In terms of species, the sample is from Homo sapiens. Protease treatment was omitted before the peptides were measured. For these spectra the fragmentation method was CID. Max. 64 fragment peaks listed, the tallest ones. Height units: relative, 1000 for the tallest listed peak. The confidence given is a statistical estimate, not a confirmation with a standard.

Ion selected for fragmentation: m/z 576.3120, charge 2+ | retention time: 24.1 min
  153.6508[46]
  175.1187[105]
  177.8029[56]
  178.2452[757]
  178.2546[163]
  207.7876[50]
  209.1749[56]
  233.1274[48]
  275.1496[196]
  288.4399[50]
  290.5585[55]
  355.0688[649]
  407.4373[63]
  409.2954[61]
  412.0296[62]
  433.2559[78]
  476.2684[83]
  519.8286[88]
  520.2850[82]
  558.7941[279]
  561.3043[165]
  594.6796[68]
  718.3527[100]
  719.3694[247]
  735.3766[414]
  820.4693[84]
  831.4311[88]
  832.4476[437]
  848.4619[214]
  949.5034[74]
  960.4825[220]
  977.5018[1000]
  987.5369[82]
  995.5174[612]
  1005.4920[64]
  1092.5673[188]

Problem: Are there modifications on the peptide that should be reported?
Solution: Negative.

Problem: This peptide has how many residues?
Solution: A total of 9 residues.

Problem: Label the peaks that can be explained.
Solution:
  175.1187 y1
  719.3694 y6
  832.4476 y7
  995.5174 y8
  433.2559 b3
  520.2850 b4
  735.3766 b6
  848.4619 b7
  977.5018 b8
  718.3527 b6-NH3
  831.4311 b7-NH3
  960.4825 b8-NH3
  820.4693 a7
  949.5034 a8

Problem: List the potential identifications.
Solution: RYISSQIER [0.99]

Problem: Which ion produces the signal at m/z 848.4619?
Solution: That peak, m/z 848.4619, is b7: the first 7 residues (RYISSQI), charge 1+.

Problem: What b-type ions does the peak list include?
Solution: b3, b4, b6, b7 and b8.

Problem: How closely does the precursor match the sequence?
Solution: We calculate m/z 576.3120, so the error is 0.0 ppm.